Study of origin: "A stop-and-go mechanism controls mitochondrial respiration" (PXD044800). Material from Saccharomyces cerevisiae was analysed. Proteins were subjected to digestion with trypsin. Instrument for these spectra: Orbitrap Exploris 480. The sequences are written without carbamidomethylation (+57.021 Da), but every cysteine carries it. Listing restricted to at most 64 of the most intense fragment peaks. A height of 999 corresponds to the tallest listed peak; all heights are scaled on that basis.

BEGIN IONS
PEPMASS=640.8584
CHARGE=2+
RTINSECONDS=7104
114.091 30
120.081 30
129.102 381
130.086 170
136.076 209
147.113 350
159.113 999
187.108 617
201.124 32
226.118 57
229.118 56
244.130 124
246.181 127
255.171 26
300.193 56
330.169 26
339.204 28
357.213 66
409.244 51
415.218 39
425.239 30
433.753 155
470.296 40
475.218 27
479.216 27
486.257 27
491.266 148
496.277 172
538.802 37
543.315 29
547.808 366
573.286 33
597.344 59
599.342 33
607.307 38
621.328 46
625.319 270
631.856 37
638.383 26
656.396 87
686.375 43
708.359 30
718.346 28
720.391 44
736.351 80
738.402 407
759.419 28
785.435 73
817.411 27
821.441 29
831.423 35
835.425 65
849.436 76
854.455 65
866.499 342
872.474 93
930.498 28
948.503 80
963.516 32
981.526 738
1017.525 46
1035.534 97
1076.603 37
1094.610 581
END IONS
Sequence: SVIDKIESYVK, probability 0.99
Modifications: none; Chemical formula: C58H97N13O19; Calculated mass: 1279.7024 Da; Precursor mass error: -0.1 ppm; Intensity explained: 89%; Cleavages seen: 10 of 10; Protein: ATP synthase subunit d, mitochondrial (ATP7, P30902); Species: Saccharomyces cerevisiae
Fragment annotation:
m/z 129.102: y1-18
m/z 130.086: y1-17
m/z 136.076: imm Y
m/z 147.113: y1
m/z 159.113: a2
m/z 187.108: b2
m/z 201.124: int. ID-28
m/z 229.118: int. ID
m/z 244.130: int. DK
m/z 246.181: y2
m/z 300.193: b3
m/z 357.213: int. IDK
m/z 409.244: y3
m/z 415.218: b4
m/z 425.239: y7-17(2+)
m/z 433.753: y7(2+)
m/z 470.296: int. IDKI
m/z 479.216: int. ESYV
m/z 486.257: int. DKIE
m/z 491.266: y8(2+)
m/z 496.277: y4
m/z 538.802: y9-18(2+)
m/z 543.315: b5
m/z 547.808: y9(2+)
m/z 597.344: y10(2+)
m/z 607.307: y5-18
m/z 625.319: y5
m/z 631.856: precursor-18(2+)
m/z 638.383: b6-18
m/z 656.396: b6
m/z 720.391: y6-18
m/z 738.402: y6
m/z 785.435: b7
m/z 854.455: b8-18
m/z 866.499: y7
m/z 872.474: b8
m/z 963.516: y8-18
m/z 981.526: y8
m/z 1017.525: b9-18
m/z 1035.534: b9
m/z 1076.603: y9-18
m/z 1094.610: y9